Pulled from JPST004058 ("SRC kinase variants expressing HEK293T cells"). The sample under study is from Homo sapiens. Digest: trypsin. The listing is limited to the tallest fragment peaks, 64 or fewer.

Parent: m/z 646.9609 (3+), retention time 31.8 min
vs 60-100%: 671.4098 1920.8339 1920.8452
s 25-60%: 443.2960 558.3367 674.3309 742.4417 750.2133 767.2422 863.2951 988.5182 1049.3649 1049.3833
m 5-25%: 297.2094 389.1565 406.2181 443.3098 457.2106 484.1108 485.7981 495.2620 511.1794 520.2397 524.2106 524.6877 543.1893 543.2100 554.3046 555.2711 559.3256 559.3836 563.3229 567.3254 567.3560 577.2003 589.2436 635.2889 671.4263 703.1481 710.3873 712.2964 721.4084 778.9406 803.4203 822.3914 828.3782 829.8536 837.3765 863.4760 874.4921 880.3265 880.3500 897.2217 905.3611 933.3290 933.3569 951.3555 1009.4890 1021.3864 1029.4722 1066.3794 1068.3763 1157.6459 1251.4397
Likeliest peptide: QHEEY(+79.97)IADMALDPAKK
Conf.: high
Next best: none in contention
PTMs: phosphorylation on Y5; Molecular formula: C81H128N21O30PS; Calculated monoisotopic mass: 1937.8594 Da; Intensity explained: 38%; Bonds covered: 9 of 15; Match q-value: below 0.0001; Taxon: Homo sapiens
Peak labels: 443.30 (y4), 524.21 (b4), 524.69 (b8-18^2), 671.41 (y6), 742.44 (y7), 750.21 (b5-17), 767.24 (b5), 828.38 (y14-18^2), 837.38 (y14^2), 863.30 (b6-17), 880.33 (b6), 933.36 (b7-18), 951.36 (b7), 988.52 (y9), 1049.36 (b8-17), 1066.38 (b8), 1251.44 (b10-17)